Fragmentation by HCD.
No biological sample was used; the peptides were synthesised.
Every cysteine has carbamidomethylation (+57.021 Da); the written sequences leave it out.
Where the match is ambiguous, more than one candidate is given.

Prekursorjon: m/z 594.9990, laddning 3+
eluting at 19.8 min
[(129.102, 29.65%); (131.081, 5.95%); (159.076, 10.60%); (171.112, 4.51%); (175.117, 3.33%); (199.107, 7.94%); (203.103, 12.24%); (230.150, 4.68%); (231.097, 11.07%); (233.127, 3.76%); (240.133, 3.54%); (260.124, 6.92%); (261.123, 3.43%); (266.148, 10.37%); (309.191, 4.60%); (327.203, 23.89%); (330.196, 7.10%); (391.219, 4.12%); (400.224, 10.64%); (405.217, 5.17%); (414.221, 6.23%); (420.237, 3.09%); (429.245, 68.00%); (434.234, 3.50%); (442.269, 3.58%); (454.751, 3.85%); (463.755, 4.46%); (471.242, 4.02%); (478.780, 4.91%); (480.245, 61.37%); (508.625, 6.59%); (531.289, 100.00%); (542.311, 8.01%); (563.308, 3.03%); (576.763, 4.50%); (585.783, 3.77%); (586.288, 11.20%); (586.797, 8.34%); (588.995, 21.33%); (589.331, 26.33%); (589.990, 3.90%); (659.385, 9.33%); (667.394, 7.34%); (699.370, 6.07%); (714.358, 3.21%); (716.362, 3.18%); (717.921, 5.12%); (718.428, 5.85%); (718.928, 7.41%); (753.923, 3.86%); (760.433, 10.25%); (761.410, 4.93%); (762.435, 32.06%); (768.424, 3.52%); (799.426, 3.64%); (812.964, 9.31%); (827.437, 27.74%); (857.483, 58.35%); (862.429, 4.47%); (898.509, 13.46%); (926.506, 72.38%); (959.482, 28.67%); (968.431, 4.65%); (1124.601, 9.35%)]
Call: SATPNRSLVPTKPATSR
Est. probability: 0.99
PTMs: none
Chemical formula: C75H131N25O25
Neutral mass: 1781.975 Da
Order taken from the database: S1-A2, P4-S7, A14-S16
Identified fragments:
ion	m/z
a2	131.081
b2	159.076
internal TP-CO	171.112
y1	175.117
internal TP	199.107
internal TK	230.150
b3	260.124
y5 2+	266.148
internal PTK-H2O	309.191
internal PTK	327.203
y6 2+	330.196
b8-H2O 2+	405.217
b8 2+	414.221
y8-H2O 2+	420.237
y8 2+	429.245
y4	434.234
b9-H2O 2+	454.751
b9 2+	463.755
y9 2+	478.780
y14 3+	508.625
y5	531.289
y15 3+	542.311
prec-H2O 3+	588.995
prec-NH3 3+	589.331
y6	659.385
b7	714.358
y14-NH3 2+	753.923
y7	760.433
y14 2+	762.435
y15 2+	812.964
b8	827.437
y8	857.483
a9	898.509
b9	926.506
b11	1124.601